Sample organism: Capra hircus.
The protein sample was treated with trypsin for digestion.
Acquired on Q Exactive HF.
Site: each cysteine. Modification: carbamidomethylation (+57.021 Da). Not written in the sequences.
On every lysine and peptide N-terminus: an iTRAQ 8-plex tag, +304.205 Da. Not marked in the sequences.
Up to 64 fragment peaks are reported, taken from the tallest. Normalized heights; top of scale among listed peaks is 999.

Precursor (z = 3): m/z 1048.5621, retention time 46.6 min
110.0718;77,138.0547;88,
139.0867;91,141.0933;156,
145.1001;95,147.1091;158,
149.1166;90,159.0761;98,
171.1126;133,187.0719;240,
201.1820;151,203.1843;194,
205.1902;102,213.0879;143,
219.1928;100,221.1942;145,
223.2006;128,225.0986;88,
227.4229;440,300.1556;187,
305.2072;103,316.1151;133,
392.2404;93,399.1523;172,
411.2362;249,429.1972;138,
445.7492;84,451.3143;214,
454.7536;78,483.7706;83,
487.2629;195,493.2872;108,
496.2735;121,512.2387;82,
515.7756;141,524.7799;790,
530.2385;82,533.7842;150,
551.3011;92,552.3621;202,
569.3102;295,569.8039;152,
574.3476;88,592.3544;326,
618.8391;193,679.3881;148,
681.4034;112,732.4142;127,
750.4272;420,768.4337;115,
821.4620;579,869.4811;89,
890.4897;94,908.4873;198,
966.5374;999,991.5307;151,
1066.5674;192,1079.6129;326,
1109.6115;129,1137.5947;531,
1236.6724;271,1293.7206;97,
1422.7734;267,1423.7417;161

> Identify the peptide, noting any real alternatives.
* STVSAASTGAVGEIGEETILPTSETK (0.99)

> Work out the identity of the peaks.
159.08 → int(SA)
171.11 → int(AV)
187.07 → int(GE)
300.16 → int(GEI)
392.24 → b1
429.20 → int(EIGE)
451.31 → y1
483.77 → y6^2+
493.29 → b2
552.36 → y2
574.35 → b3-H2O
592.35 → b3
679.39 → b4
681.40 → y3
732.41 → b5-H2O
750.43 → b5
768.43 → y4
821.46 → b6
869.48 → y5
890.49 → b7-H2O
908.49 → b7
966.54 → y6
991.53 → b8-H2O
1066.57 → b9
1079.61 → y7
1137.59 → b10
1236.67 → b11
1422.77 → y10

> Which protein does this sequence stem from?
Protein SON (SON, A0A452FNB8), residues 1545 to 1570; it is shared, with other genes numbering 4.

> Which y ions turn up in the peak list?
y1, y2, y3, y4, y5, y6, y7 and y10.

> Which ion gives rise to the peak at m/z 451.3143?
Ion: y1. m/z: 451.3143. Corresponds to the last residue (K), charge 1+.

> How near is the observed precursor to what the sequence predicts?
The mass error is -2.0 ppm, as the calculated m/z is 1048.5642.